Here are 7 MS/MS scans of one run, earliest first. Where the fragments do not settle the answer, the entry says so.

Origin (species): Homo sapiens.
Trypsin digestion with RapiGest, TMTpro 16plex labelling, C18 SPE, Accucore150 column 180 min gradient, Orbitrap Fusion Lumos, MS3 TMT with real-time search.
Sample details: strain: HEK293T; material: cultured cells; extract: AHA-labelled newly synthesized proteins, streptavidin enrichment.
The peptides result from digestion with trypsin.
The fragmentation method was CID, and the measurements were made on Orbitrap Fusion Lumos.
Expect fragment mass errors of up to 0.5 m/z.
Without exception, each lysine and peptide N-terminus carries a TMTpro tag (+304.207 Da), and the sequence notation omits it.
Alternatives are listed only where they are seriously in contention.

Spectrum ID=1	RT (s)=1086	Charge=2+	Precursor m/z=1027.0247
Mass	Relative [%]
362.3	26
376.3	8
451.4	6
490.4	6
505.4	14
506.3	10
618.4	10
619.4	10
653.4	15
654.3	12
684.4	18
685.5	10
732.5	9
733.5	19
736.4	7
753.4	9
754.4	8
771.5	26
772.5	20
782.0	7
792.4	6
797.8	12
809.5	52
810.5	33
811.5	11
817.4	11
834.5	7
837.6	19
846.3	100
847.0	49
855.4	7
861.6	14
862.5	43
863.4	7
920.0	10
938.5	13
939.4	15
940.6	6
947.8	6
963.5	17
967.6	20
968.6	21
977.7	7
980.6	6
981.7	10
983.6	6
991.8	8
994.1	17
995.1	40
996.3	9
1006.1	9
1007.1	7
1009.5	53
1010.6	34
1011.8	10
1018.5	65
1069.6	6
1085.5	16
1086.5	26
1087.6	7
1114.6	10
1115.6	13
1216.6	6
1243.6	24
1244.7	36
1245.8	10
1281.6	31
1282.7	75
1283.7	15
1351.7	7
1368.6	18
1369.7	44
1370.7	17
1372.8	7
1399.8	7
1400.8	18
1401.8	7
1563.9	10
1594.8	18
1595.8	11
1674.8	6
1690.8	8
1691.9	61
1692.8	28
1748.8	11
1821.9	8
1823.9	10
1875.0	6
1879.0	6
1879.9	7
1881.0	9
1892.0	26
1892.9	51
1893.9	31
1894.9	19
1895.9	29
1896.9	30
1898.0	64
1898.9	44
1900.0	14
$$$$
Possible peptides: no reliable match

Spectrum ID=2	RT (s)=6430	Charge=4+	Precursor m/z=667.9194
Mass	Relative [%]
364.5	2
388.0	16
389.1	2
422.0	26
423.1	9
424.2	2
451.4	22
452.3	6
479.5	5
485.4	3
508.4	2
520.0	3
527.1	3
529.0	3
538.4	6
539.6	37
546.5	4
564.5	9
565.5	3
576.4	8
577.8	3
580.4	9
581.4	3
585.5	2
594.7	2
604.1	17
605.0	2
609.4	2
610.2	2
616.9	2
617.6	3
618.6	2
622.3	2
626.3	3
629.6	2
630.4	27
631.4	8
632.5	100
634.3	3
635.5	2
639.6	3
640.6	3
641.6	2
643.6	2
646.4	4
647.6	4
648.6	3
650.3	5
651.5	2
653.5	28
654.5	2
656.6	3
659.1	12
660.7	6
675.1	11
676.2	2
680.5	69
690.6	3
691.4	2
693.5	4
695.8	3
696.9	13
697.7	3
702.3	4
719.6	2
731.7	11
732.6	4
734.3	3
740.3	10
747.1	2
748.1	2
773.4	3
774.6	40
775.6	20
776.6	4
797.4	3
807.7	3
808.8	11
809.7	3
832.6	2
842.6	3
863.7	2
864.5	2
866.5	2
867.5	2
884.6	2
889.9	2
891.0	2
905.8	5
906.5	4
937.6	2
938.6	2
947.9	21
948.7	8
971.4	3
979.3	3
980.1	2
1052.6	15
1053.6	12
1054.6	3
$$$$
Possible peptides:
* DPLPPLDPQAIKPILK via the M+1 peak (leaning)
* DPLPPLDPQ[Deamidated]AIKPILK (doubtful)
The 1 Da shift has two readings: isotope or deamidation.
Protein match: Stalled ribosome sensor GCN1 (GCN1, Q92616)
Location: 2580-2595
Marked peaks, assuming the first: y13(3+) (680.5), y4 (774.6), y9(3+) (539.6), b3 (630.4), y1 (451.4), b12(2+) (947.9), y4 iso1 (775.6), y5(2+) (604.1), y4(2+) (388.0), b7 (1052.6), b7 iso1 (1053.6), y9(2+) (808.8), b10(2+) (675.1), b11(2+) (731.7), y2 (564.5), b3 iso1 (631.4), y1 iso1 (452.3), y2-18 (546.5), y2 iso1 (565.5), b6 (937.6)

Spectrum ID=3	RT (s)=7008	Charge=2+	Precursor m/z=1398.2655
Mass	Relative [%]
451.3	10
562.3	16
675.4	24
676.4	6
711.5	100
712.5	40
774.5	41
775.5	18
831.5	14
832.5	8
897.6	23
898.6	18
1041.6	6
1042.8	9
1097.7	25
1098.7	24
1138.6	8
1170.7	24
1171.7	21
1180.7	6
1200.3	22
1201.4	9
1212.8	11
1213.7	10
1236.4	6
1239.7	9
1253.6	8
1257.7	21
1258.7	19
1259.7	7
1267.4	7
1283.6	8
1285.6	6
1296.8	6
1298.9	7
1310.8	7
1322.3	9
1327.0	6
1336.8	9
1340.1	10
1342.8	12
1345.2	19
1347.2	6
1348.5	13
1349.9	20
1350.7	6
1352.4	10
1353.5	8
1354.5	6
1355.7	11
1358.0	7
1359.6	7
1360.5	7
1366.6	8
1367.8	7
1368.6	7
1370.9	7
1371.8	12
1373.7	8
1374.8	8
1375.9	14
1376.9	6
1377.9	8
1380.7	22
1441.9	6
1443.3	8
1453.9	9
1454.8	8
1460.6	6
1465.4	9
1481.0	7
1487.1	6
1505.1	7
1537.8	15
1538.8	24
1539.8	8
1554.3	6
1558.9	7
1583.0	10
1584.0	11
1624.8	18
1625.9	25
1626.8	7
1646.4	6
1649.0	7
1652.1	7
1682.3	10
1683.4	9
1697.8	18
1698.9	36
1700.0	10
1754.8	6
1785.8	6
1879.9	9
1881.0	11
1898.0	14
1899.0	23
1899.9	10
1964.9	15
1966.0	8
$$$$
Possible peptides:
* EQIVGPLESPVEDSLWPYK via the M+1 peak (confident)
Mods: only the fixed ones
Explained intensity: 44%
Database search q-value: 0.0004
Protein match: Deoxynucleoside triphosphate triphosphohydrolase SAMHD1 (SAMHD1, Q9Y3Z3)
Location: 270-288
Marked peaks: y3 (711.5), b4 (774.5), y3 iso1 (712.5), y6 (1097.7), b8 (1170.7), b3 (675.4), y4 (897.6), b8 iso1 (1171.7), b9 (1257.7), b9 iso1 (1258.7), b4 iso1 (775.5), b13 (1697.8), y11 (1624.8), b2 (562.3), y10 (1537.8), b15 (1898.0), b5 (831.5), y7 (1212.8), b12 iso1 (1584.0), y1 (451.3), y7 iso1 (1213.7), b12 (1583.0), b11 (1453.9), b15-18 (1879.9), b10-18 (1336.8), b9-18 (1239.7), b11 iso1 (1454.8), b5 iso1 (832.5), b7 (1041.6), b3 iso1 (676.4)

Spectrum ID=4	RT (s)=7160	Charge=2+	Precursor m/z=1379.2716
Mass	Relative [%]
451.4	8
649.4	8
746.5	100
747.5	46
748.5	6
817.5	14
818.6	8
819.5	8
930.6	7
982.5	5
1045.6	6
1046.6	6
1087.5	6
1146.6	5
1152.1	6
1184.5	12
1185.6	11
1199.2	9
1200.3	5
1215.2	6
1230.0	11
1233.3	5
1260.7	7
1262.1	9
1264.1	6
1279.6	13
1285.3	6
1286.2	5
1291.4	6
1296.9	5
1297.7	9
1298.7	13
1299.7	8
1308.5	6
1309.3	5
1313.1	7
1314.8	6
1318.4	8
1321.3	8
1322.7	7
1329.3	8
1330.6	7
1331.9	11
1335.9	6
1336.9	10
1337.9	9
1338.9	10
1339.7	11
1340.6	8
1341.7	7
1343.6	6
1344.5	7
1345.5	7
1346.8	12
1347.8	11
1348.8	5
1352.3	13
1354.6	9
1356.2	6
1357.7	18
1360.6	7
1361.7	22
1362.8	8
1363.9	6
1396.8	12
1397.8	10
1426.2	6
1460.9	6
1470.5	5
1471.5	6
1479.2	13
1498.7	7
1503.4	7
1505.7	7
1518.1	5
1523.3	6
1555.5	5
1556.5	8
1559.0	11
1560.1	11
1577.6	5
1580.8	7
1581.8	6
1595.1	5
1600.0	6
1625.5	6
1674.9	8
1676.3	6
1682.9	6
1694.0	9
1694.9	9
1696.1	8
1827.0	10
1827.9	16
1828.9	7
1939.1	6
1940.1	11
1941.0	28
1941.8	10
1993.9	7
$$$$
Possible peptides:
* AQLSDYSDIVTTLDLAPPTK via the M+1 peak (confident)
Mods: only the fixed ones
Explained intensity: 33%
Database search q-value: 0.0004
Protein match: Double-strand-break repair protein rad21 homolog (RAD21, O60216)
Location: 339-358
Marked peaks: y4 (746.5), y4 iso1 (747.5), y5 (817.5), b9-18 (1279.6), b10 (1396.8), b8 (1184.5), b15 (1940.1), b8 iso1 (1185.6), b10 iso1 (1397.8), b14 (1827.0), b13-18 (1694.0), b9 (1297.7), y5 iso1 (818.6), b5 (819.5), y3 (649.4), y1 (451.4), b12-18 (1580.8), y6 (930.6), y7 (1045.6), b6 (982.5)

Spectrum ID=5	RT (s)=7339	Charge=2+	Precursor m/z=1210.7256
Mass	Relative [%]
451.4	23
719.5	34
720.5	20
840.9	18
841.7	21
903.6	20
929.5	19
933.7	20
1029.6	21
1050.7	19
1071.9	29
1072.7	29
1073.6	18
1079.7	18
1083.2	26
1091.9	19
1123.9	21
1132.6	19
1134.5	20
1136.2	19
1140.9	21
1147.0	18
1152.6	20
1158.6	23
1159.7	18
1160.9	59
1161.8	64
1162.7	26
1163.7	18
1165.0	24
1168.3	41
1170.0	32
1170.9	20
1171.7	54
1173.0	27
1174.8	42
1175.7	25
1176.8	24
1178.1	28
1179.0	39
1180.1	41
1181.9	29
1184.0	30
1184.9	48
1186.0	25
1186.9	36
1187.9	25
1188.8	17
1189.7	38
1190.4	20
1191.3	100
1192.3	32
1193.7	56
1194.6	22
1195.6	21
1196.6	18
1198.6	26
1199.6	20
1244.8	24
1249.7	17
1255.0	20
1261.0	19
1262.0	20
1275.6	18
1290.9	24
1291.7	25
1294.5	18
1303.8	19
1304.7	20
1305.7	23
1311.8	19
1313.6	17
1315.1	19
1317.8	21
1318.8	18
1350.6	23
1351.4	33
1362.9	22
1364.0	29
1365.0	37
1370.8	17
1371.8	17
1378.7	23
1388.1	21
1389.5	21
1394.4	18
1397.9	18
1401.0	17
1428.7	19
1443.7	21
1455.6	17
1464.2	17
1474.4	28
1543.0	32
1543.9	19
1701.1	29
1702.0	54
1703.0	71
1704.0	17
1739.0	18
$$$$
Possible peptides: not identified

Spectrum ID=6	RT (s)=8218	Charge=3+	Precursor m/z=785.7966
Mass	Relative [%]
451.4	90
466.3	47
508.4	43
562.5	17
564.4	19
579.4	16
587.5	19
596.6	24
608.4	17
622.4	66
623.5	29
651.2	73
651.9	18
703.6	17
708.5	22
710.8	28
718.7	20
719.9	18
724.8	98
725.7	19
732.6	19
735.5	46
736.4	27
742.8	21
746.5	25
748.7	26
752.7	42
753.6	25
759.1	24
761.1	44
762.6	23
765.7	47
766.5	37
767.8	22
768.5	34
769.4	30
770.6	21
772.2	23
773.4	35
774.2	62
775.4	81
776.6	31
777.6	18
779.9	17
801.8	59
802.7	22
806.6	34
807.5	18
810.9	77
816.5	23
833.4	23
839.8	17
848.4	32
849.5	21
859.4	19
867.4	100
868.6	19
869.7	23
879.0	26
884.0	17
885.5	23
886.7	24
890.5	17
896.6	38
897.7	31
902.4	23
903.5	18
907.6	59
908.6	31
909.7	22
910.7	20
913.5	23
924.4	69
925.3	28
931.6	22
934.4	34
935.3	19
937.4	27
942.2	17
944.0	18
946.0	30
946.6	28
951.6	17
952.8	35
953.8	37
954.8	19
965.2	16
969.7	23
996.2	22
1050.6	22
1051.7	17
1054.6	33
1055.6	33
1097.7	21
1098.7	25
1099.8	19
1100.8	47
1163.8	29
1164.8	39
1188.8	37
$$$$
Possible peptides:
* LAGLEYVLHFTALNGK via the M+1 peak (fairly confident)
Mods: only the fixed ones
Explained intensity: 26%
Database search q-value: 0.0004
Protein match: Ribosome production factor 2 homolog (RPF2, Q9H7B2)
Location: 177-192
Marked peaks: b10(2+) (724.8), y1 (451.4), b9(2+) (651.2), y3 (622.4), y6 (907.6), y4 (735.5), y2 (508.4), b15(2+) (952.8), y5 (806.6), y7 (1054.6), y12(2+) (848.4), y6 iso1 (908.6), b8 (1163.8), y3 iso1 (623.5), y4 iso1 (736.4), y8(2+) (596.6), b7 (1050.6), y5 iso1 (807.5), b7 iso1 (1051.7), b6 (951.6)

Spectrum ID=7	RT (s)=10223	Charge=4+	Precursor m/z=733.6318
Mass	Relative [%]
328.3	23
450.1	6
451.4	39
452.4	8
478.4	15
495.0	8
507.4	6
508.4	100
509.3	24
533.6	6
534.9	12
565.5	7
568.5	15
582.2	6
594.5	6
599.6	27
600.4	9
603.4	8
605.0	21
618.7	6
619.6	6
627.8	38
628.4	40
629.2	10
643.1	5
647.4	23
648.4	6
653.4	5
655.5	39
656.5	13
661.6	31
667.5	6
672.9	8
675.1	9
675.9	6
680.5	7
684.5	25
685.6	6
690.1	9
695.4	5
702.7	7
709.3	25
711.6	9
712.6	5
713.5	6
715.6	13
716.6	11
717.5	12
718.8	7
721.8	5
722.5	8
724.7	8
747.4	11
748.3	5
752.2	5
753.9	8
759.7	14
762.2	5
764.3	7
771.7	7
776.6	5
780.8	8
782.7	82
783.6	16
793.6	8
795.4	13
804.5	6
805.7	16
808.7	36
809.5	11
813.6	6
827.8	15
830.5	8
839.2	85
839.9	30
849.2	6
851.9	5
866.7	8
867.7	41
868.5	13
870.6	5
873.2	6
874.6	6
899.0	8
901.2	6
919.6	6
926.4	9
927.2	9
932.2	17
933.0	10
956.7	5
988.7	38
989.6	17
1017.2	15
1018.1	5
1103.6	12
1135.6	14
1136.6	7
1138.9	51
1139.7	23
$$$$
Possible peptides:
* DLNPEDFWEIIGELGDGAFGK via the M+1 peak (tentative)
* DLN[Deamidated]PEDFWEIIGELGDGAFGK (tentative)
The 1 Da shift has two readings: isotope or deamidation.
Protein match: STE20-like serine/threonine-protein kinase (SLK, Q9H2G2)
Location: 27-47
Marked peaks, assuming the first: y2 (508.4), b11(2+) (839.2), b10(2+) (782.7), b18(2+) (1138.9), b12(2+) (867.7), y1 (451.4), y3 (655.5), b14(2+) (988.7), y10(2+) (627.8), y9(2+) (599.6), y11(2+) (684.5), y2 iso1 (509.3), b3 (647.4), y3(2+) (328.3), b13(2+) (932.2), y5 (783.6), y13(2+) (805.7), b15(2+) (1017.2), y7(2+) (478.4), b7 (1135.6), y3 iso1 (656.5), y8(2+) (534.9), y1 iso1 (452.4), b7 iso1 (1136.6), b3 iso1 (648.4)